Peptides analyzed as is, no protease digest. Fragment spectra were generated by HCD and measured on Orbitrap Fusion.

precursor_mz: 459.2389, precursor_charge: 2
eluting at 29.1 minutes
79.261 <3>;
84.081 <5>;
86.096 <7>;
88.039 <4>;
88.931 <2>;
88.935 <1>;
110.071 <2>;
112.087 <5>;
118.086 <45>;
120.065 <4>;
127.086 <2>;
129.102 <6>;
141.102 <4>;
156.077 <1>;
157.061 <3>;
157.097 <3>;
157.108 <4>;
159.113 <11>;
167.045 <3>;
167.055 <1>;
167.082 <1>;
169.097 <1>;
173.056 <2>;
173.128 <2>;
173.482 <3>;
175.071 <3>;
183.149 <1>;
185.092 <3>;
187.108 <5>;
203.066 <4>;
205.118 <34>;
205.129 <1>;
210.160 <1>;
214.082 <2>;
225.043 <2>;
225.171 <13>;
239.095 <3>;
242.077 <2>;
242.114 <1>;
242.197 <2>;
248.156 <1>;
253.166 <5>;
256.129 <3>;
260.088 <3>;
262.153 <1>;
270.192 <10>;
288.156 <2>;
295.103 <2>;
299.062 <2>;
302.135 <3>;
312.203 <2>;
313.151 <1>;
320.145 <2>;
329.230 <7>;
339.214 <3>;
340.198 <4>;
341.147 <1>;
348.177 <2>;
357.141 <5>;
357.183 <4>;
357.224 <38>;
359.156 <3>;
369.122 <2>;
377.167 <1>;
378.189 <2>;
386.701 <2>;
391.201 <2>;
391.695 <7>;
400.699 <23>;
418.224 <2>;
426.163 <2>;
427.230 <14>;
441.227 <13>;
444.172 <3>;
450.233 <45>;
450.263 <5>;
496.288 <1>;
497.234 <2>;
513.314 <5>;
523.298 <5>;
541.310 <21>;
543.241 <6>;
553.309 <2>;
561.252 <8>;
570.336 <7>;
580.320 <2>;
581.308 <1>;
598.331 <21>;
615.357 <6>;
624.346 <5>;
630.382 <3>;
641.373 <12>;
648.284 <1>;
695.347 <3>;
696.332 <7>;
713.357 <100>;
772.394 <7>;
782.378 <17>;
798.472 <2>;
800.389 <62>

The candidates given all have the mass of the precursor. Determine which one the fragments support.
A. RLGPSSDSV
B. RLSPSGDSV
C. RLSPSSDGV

Option B: RLSPSGDSV. Matched b and y ion counts: 10 for A, 14 for B and 9 for C.

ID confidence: 99%
Peak assignments: 713.357 b7, 800.389 b8, 118.086 y1, 450.233 precursor-H2O²⁺, 357.224 b3, 205.118 y2, 400.699 b8²⁺, 541.310 b5, 598.331 b6, 782.378 b8-H2O, 270.192 b2, 561.252 y6, 772.394 a8, 696.332 b7-NH3, 391.695 b8-H2O²⁺, 570.336 a6, 86.096 Imm-L/I, 329.230 a3, 543.241 y6-H2O, 187.108 y2-H2O, 513.314 a5, 523.298 b5-H2O, 112.087 Imm-R-NH3, 253.166 b2-NH3, 357.141 int(PSGD), 88.039 Imm-D, 357.183 b7²⁺, 340.198 b3-NH3, 203.066 int(DS), 359.156 y4-H2O, 185.092 int(SP), 260.088 int(SGD), 302.135 y3-H2O, 695.347 b7-H2O, 175.071 int(DS-CO), 444.172 int(PSGDS), 339.214 b3-H2O, 157.097 int(SP-CO), 242.197 a2, 580.320 b6-H2O, 242.077 int(SGD-H2O), 348.177 b7-H2O²⁺, 173.056 int(GD), 320.145 y3, 377.167 y4, 262.153 b5-H2O²⁺, 242.114 int(PSG), 648.284 y7, 167.082 int(SP-H2O), 581.308 b6-NH3